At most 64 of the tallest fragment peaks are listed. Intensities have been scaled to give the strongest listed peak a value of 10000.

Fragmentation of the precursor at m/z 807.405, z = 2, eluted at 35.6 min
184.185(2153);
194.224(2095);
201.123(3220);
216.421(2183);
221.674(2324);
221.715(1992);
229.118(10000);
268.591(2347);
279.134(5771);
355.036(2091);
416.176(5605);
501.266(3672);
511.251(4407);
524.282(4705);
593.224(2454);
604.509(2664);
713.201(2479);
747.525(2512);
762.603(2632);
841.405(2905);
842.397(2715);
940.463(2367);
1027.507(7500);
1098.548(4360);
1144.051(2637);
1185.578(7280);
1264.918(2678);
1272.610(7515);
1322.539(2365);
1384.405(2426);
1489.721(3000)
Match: VELSSASVTTDYSVR
Conf.: high, 99%
Molecular formula: C68H112N18O27
Theoretical neutral mass: 1612.7944 Da
Intensity explained: 44%
Backbone bonds with an ion: 8 of 14
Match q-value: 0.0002
Protein match: Multidrug resistance protein, AcrA/AcrE family (CT1288, Q8KCW9)
Stretches of unproven order: V1-E2, T9-D11, Y12-R15
Peak annotations:
184.185(2153) <?>;
194.224(2095) <?>;
201.123(3220) <a2>;
216.421(2183) <?>;
221.674(2324) <?>;
221.715(1992) <?>;
229.118(10000) <b2>;
268.591(2347) <?>;
279.134(5771) <?>;
355.036(2091) <?>;
416.176(5605) <?>;
501.266(3672) <?>;
511.251(4407) <?>;
524.282(4705) <y4>;
593.224(2454) <?>;
604.509(2664) <?>;
713.201(2479) <?>;
747.525(2512) <?>;
762.603(2632) <?>;
841.405(2905) <y7>;
842.397(2715) <?>;
940.463(2367) <y8>;
1027.507(7500) <y9>;
1098.548(4360) <y10>;
1144.051(2637) <?>;
1185.578(7280) <y11>;
1264.918(2678) <?>;
1272.610(7515) <y12>;
1322.539(2365) <?>;
1384.405(2426) <?>;
1489.721(3000) <?>

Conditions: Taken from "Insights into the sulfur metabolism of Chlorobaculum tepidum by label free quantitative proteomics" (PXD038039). Organism of origin: Chlorobaculum tepidum TLS. The sample: material: extracellular sulfur globules; time: 20 hours post incubation. Enzymatic digestion was performed using trypsin. Fragmentation = HCD.